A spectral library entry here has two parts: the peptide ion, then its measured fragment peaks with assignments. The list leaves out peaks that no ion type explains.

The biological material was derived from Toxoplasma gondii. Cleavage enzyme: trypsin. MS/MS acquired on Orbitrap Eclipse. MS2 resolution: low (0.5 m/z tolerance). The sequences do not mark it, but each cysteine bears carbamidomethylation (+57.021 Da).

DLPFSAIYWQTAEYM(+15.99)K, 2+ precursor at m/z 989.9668
201.14(46%) "a2";
457.36(56%) "y3";
586.32(52%) "y4";
613.33(59%) "b6-H2O";
631.37(42%) "b6";
657.34(52%) "y5";
744.49(42%) "b7";
758.45(60%) "y6";
869.60(40%) "y7-NH3";
875.85(36%) "y14++";
886.55(43%) "y7";
1072.64(100%) "y8";
1073.64(60%) "y8 M+1";
1235.66(98%) "y9";
1236.76(75%) "y9 M+1";
1348.69(54%) "y10"
Confidence: 0.99

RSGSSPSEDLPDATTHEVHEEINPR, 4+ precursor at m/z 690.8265
447.77(9%) "y7++";
452.44(8%) "b9++";
475.28(17%) "b5";
499.44(9%) "y4";
582.65(52%) "y15+++";
630.53(13%) "y10++";
658.54(9%) "y17+++";
681.10(16%) "y11++";
731.62(9%) "y12++";
767.12(23%) "y13++";
788.48(6%) "b8";
824.78(15%) "y14++";
873.29(100%) "y15++";
894.58(7%) "y7";
903.50(55%) "b9";
904.49(28%) "b9 M+1";
1016.59(11%) "b10";
1122.64(6%) "y9"
Confidence: 0.99